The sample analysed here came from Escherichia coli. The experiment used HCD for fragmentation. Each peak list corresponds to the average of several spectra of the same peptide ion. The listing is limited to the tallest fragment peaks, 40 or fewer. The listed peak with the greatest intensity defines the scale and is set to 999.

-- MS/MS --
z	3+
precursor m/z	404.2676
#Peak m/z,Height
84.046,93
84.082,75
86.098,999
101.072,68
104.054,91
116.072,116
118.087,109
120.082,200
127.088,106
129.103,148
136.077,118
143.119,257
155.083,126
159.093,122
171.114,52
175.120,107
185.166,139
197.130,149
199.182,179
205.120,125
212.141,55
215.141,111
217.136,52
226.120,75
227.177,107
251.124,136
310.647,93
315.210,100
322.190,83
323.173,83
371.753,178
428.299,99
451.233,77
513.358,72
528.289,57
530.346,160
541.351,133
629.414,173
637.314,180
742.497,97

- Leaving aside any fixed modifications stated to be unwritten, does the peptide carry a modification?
  None.

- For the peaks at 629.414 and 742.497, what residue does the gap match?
  The spacing of 113.083 matches leucine or isoleucine (L/I), whose residue mass is 113.084.

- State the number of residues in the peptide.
  10 amino acid residues.

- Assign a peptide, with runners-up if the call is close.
  ELLLLVNLKR
How sure: 99%

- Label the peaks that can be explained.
  imm E-H2O 84.046, imm K-NH3 84.082, imm L/I 86.098, y1 175.120, a2 215.141, y5²⁺ 315.210, y6²⁺ 371.753, y7²⁺ 428.299, y4 530.346, y5 629.414, y6 742.497